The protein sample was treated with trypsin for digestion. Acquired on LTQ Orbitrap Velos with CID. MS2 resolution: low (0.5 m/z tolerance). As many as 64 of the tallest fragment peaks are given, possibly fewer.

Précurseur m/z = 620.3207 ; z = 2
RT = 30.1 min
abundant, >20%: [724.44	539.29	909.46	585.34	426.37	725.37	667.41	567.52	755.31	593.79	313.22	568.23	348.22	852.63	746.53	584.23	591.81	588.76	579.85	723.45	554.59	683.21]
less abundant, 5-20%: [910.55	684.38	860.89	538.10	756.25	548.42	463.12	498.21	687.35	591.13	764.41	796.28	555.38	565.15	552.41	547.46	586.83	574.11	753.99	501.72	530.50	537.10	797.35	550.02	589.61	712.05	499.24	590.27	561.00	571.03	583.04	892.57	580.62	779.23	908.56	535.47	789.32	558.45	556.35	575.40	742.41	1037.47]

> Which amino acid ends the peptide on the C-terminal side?
That is arginine (R).

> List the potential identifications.
1. GSGEGQGQILQR(+10.01): 99%

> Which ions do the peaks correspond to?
[(313.22, "y2"), (426.37, "y3"), (498.21, "b6-H2O"), (539.29, "y4"), (548.42, "y10^2+"), (667.41, "y5"), (683.21, "b8-H2O"), (724.44, "y6"), (725.37, "y6 isotope"), (796.28, "b9-H2O"), (852.63, "y7"), (909.46, "y8"), (910.55, "y8 isotope"), (1037.47, "b11-H2O")]

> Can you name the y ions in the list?
y2, y3, y4, y5, y6, y7, y8 and y10.

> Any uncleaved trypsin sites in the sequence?
None present.

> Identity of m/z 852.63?
At m/z 852.63: y7, corresponding to the last 7 residues (QGQILQR), charge 1+.

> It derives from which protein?
Myotubularin-related protein 5 (SBF1, O95248), residues 19 to 30.